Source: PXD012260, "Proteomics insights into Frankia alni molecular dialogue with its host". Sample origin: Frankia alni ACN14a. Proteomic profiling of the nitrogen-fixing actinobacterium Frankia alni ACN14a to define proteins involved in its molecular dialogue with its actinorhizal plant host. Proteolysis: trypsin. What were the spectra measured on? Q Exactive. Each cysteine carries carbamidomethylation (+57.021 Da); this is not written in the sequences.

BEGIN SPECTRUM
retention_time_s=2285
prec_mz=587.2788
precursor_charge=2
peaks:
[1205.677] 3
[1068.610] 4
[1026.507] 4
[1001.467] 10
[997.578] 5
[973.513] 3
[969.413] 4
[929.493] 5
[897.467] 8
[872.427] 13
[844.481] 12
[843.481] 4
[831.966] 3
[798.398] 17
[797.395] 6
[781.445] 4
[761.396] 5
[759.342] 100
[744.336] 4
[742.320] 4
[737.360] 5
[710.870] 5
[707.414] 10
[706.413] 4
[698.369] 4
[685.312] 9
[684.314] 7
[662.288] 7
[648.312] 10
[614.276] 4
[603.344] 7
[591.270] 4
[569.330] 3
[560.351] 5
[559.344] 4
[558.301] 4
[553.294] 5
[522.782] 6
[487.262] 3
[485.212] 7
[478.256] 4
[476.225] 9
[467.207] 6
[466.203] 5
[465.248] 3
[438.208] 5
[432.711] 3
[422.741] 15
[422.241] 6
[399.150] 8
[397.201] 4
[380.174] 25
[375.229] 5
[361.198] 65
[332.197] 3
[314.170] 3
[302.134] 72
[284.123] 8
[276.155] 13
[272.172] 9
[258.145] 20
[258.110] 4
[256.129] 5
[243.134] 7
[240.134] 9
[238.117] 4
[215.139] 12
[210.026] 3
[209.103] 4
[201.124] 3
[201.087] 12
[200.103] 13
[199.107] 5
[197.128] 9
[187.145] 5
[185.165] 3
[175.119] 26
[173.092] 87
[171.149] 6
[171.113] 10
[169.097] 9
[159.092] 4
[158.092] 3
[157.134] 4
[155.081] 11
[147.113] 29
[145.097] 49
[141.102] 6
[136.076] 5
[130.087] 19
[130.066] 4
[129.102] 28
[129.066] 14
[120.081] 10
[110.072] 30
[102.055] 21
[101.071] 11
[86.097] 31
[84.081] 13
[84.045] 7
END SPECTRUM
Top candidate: TAELPADDWR - 99%
Modified residues: none | Share of listed intensity explained: 53% | Protein: Aldo/keto reductase (FRAAL0602, Q0RT27) | Residues whose order the peaks leave open: T1-A2, A6-D7
Peak assignments: 84.045 = immonium E-H2O, 86.097 = immonium L/I, 102.055 = immonium E, 141.102 = internal PA-CO, 145.097 = a2, 155.081 = b2-H2O, 158.092 = y1-NH3, 159.092 = immonium W, 169.097 = internal PA, 173.092 = b2, 175.119 = y1, 201.087 = internal AE, 215.139 = internal EL-CO, 243.134 = internal EL, 284.123 = b3-H2O, 302.134 = b3, 314.170 = internal AEL, 361.198 = y2, 380.174 = y6 2+, 399.150 = internal PADD, 476.225 = y3, 662.288 = y5, 742.320 = y6-NH3, 759.342 = y6, 872.427 = y7, 1001.467 = y8